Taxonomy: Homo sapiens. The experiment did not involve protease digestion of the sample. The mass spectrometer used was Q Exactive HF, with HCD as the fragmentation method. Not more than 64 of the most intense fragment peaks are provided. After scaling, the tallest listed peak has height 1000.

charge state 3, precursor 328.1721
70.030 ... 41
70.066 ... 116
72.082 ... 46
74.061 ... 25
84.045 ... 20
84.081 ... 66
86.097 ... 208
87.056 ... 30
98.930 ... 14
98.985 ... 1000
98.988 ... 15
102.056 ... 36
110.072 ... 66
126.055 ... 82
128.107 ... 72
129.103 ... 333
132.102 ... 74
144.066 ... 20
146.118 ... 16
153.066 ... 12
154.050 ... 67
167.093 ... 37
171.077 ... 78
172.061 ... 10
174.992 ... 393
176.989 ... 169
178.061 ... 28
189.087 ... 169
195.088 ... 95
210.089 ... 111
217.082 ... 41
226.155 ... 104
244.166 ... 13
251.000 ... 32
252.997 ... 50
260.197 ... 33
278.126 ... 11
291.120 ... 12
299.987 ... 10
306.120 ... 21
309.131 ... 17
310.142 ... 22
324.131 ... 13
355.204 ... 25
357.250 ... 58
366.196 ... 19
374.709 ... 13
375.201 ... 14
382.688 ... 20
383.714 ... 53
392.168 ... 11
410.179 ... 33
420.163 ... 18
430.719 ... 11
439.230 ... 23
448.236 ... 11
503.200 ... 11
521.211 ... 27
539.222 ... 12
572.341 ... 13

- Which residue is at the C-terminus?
  Leucine or isoleucine (L/I).

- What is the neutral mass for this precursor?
  981.494 Da, from (m/z − 1.00728) × 3.

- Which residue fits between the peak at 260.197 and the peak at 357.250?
  The residue matching the gap of 97.053 is proline (P), residue mass 97.053.

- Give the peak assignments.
  86.097	imm(L/I)
189.087	a2
70.066	imm(P)
132.102	y1
110.072	imm(H)
84.081	imm(K-17)
357.250	y3
383.714	y7^2
217.082	b2
102.056	imm(E)
260.197	y2
410.179	internal-GHNT
87.056	imm(N)
355.204	y6^2
74.061	imm(T)
439.230	y8-18^2
306.120	internal-EGH-18
84.045	imm(E-18)
309.131	internal-GHN
375.201	y7-17^2
374.709	y7-18^2
572.341	y5
324.131	internal-EGH
448.236	y8^2

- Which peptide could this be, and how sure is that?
  SEGHNTPKL, probability 99%

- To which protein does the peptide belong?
  MORC family CW-type zinc finger protein 4 (MORC4, Q8TE76), residues 755 to 763.

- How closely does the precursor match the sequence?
  Referenced to the computed m/z of 328.1699, the error is +6.6 ppm.

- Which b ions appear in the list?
  b2.

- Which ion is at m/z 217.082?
  It is b2 at m/z 217.082: the first 2 residues (SE), charge 1+.